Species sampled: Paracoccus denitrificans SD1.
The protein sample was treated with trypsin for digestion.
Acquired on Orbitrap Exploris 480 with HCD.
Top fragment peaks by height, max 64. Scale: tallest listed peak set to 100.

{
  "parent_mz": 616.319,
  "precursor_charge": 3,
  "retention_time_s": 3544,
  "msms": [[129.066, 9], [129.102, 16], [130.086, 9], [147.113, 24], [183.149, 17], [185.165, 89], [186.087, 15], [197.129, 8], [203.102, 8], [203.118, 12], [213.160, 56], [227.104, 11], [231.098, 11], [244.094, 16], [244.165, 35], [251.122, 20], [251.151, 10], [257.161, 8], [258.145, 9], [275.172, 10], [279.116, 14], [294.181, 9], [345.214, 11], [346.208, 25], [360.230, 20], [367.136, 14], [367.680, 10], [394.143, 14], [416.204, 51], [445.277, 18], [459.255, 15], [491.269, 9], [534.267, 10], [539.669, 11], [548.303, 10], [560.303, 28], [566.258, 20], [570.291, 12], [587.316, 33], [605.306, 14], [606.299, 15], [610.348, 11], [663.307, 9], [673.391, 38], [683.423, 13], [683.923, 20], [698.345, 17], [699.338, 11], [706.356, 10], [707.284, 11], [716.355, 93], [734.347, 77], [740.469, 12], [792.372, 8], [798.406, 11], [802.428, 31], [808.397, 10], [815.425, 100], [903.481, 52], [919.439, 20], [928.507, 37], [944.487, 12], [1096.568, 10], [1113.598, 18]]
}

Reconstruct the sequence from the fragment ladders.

The neutral mass is 1845.935 Da for the 3+ precursor at m/z 616.319.

For the y series, read from the C-terminus and start from water plus a proton (19.018):
y1 147.113: +128.095 = K
y2 244.165: +97.052 = P
y3 345.214: +101.049 = T
y4 459.255: +114.041 = N
y5 587.316: +128.061 = Q
y6 716.355: +129.039 = E
y7 815.425: +99.070 = V
y8 928.507: +113.082 = L/I
y10 1113.598: +185.091 = a gap (could be A + N, or G + Q, in either order)
MH+ exceeds the last y ion by 733.34, corresponding to residues left unassigned

b series, read from the N-terminus, starting from a proton (1.007):
b2 213.160: +212.153 = a gap (could be L/I + V, in either order)
b3 360.230: +147.070 = F
b4 491.269: +131.039 = M
b5 606.299: +115.030 = D
b6 734.347: +128.048 = Q
b8 919.439: +185.092 = a gap (could be A + N, or G + Q, in either order)

From these steps alone: <212.153>FMDQ<185.092>LVEQNTPK. Leu and Ile weigh the same, so both are written L.

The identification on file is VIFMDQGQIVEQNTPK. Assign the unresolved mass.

212.153 Da is VI, whose residues add up to 212.152.
185.092 Da is GQ, whose residues add up to 185.080.
The peptide's calculated mass is 1845.929 Da.

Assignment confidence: very strong, 99%
Fragment assignments:
- 815.425: y(7)
- 716.355: y(6)
- 185.165: a(2)
- 734.347: b(6)
- 213.160: b(2)
- 928.507: y(8)
- 244.165: y(2)
- 587.316: y(5)
- 147.113: y(1)
- 919.439: b(8)
- 360.230: b(3)
- 251.122: internal FM-CO
- 1113.598: y(10)
- 698.345: y(6)-H2O
- 129.102: y(1)-H2O
- 244.094: internal DQ
- 186.087: internal QG
- 459.255: y(4)
- 606.299: b(5)
- 394.143: internal FMD
- 279.116: internal FM
- 570.291: y(5)-NH3
- 345.214: y(3)
- 699.338: y(6)-NH3
- 798.406: y(7)-NH3
- 548.303: y(10)-H2O++
- 1096.568: y(10)-NH3
- 706.356: a(6)
- 130.086: y(1)-NH3
- 491.269: b(4)